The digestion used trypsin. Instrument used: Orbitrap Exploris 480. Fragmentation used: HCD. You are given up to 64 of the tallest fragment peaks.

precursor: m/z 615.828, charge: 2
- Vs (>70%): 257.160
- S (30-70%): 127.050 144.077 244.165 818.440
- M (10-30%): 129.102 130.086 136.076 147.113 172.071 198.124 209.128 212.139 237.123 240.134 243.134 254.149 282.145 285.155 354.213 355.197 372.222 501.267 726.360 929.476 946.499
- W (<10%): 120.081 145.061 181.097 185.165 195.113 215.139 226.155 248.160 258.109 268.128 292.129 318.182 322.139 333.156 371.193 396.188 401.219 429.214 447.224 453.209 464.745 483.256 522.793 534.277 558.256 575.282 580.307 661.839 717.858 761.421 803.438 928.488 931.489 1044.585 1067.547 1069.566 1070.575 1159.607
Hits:
1. [+57.0215]-NLQGFLEQPK: favoured
Observed mass: 1229.641 Da
Assigned peaks: {"imm. F": 120.081, "y1-H2O": 129.102, "y1-NH3": 130.086, "a1": 144.077, "y1": 147.113, "b1": 172.071, "internal LE-CO": 215.139, "y2-H2O": 226.155, "internal LE": 243.134, "y2": 244.165, "a2": 257.160, "internal EQ": 258.109, "b2-NH3": 268.128, "b2": 285.155, "internal GFL": 318.182, "internal QGF": 333.156, "y3-H2O": 354.213, "y3-NH3": 355.197, "internal LEQ": 371.193, "y3": 372.222, "b3-NH3": 396.188, "internal GFLE": 447.224, "b4-NH3": 453.209, "y8-H2O++": 464.745, "y4-H2O": 483.256, "y4": 501.267, "y6": 761.421, "y7": 818.440, "y8-H2O": 928.488, "y8-NH3": 929.476, "y8": 946.499}